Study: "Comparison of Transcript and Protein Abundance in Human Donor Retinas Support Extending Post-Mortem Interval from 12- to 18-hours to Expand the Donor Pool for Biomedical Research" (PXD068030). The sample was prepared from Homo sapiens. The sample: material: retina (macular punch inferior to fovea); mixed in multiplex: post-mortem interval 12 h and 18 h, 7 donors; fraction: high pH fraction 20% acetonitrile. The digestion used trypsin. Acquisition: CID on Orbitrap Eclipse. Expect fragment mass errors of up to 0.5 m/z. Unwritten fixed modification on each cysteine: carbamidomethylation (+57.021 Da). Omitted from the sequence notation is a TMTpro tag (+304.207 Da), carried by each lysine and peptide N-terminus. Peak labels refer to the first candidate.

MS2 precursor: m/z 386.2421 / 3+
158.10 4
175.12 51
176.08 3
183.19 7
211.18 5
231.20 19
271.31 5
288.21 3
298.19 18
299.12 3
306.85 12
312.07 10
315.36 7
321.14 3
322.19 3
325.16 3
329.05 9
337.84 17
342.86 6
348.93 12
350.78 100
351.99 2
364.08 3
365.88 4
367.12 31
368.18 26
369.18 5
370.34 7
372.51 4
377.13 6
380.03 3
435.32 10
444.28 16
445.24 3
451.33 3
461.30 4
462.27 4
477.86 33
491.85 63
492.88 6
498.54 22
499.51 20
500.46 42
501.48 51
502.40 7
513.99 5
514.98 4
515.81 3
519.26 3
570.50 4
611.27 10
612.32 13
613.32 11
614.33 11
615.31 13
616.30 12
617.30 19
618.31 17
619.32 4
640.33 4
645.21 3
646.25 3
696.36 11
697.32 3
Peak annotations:
- y1, 175.12
- y2, 288.21
- y4, 500.46
- y6, 696.36
- y6²⁺, 348.93
- b1, 461.30
- b1²⁺, 231.20
- b5²⁺, 435.32
- b6²⁺, 491.85
- y3-H2O, 367.12
- y6 isotope, 697.32
Peptide call: RPVDPIR [probable, 85%]
Mods: only the fixed ones | Elemental formula: C45[13C]7H90N14[15N]2O13 | Theoretical neutral mass: 1155.7049 Da | Precursor mass error: -0.4 ppm | Intensity explained: 30% | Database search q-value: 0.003 | Protein: ATP-dependent RNA helicase SUPV3L1, mitochondrial (SUPV3L1, Q8IYB8) | Precursor neutral mass: 1155.704 Da | Stretches of unproven order: P2-V3, D4-P5